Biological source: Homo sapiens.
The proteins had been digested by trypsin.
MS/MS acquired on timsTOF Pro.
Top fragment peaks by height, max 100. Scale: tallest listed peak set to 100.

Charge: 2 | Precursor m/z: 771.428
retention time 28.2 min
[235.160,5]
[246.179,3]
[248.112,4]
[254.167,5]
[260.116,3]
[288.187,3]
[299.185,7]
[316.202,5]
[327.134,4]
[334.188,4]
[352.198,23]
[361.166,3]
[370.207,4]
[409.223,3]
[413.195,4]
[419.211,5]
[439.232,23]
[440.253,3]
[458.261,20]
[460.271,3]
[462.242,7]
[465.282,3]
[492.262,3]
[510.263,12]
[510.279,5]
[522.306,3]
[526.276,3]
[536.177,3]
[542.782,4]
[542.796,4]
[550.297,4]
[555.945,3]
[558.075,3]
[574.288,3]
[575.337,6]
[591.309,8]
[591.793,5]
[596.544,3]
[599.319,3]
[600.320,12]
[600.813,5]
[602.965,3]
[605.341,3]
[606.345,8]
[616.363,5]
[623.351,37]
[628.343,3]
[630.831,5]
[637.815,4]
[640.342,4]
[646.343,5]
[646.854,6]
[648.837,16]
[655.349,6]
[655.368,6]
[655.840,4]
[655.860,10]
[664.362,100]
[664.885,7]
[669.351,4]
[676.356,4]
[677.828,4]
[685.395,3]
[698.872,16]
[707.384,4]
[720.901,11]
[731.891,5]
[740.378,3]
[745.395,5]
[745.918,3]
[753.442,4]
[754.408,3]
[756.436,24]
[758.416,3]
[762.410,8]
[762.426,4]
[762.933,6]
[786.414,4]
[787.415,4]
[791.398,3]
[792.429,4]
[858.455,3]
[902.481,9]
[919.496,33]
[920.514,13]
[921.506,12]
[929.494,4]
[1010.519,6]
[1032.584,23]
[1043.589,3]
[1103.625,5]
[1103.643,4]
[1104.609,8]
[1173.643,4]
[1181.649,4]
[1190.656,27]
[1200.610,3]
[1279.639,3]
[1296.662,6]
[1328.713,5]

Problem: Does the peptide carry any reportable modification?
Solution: The answer is no.

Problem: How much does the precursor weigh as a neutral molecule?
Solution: With 1.00728 as the proton mass, (m/z − 1.00728) × 2 = 1540.841 Da.

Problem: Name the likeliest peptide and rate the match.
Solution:
* TLHSAIYAARPDVK: confident

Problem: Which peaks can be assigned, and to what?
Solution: y(12)(2+) (664.362) | b(6) (623.351) | y(8) (919.496) | y(11) (1190.656) | y(7) (756.436) | b(3) (352.198) | b(4) (439.232) | y(9) (1032.584) | y(4) (458.261) | b(12)(2+) (648.837) | b(5) (510.263) | y(13)(2+) (720.901) | y(8)-NH3 (902.481) | AAR internal (299.185) | YAAR internal (462.242) | b(12) (1296.662) | y(12)-H2O(2+) (655.349) | precursor-H2O(2+) iso1 (762.933) | y(10) (1103.625) | y(11)-NH3 (1173.643) | b(10)(2+) (542.796) | y(7)-NH3(2+) (370.207) | y(12)-NH3(2+) (655.840) | precursor-H2O(2+) (762.426) | b(3)-H2O (334.188) | b(7) (786.414) | b(11) (1181.649) | y(6) (685.395) | b(6)-H2O (605.341) | b(12)-NH3 (1279.639) | y(4)-H2O (440.253) | a(7) (758.416) | y(2) (246.179) | b(5)-H2O (492.262)

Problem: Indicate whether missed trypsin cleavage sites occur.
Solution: No site was missed.